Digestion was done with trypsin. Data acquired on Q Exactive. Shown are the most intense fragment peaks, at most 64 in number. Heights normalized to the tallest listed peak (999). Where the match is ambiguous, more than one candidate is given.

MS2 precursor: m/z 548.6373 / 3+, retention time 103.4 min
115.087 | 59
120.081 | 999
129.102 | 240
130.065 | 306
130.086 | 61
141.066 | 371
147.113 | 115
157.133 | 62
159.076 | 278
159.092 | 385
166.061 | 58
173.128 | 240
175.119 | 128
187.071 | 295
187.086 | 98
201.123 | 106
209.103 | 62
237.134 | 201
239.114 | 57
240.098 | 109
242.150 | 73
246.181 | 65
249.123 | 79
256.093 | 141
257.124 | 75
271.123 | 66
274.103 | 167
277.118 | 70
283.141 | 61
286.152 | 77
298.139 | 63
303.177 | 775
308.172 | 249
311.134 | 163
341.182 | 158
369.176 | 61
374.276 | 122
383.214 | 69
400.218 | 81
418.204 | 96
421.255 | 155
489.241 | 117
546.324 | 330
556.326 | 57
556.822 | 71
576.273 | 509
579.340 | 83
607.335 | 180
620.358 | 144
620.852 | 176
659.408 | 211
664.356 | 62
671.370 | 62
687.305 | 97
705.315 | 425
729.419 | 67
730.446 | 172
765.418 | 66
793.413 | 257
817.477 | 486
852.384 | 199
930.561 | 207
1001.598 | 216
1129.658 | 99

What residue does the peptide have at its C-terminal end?
Lysine (K)

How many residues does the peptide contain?
16 residues long.

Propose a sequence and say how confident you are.
  ADSLQQALSALGDKVK: 99%

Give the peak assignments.
m/z 129.102: y1-H2O
m/z 130.086: y1-NH3
m/z 147.113: y1
m/z 159.076: a2
m/z 187.071: b2
m/z 242.150: int ALG
m/z 246.181: y2
m/z 256.093: b3-H2O
m/z 274.103: b3
m/z 369.176: b4-H2O
m/z 374.276: y3
m/z 400.218: int QALS
m/z 546.324: y5
m/z 556.326: y11-H2O++
m/z 556.822: y11-NH3++
m/z 620.358: y12-H2O++
m/z 620.852: y12-NH3++
m/z 659.408: y6
m/z 729.419: y14++
m/z 730.446: y7
m/z 817.477: y8
m/z 930.561: y9
m/z 1001.598: y10
m/z 1129.658: y11
Probably co-isolated: VHALWWFESADQR (3+, m/z 548.94): y1 175.119, b2 237.134, y2 303.177, b3 308.172, y3 418.204, b4 421.255, y4 489.241, y5 576.273, b5 607.335, y6 705.315, b6 793.413, y7 852.384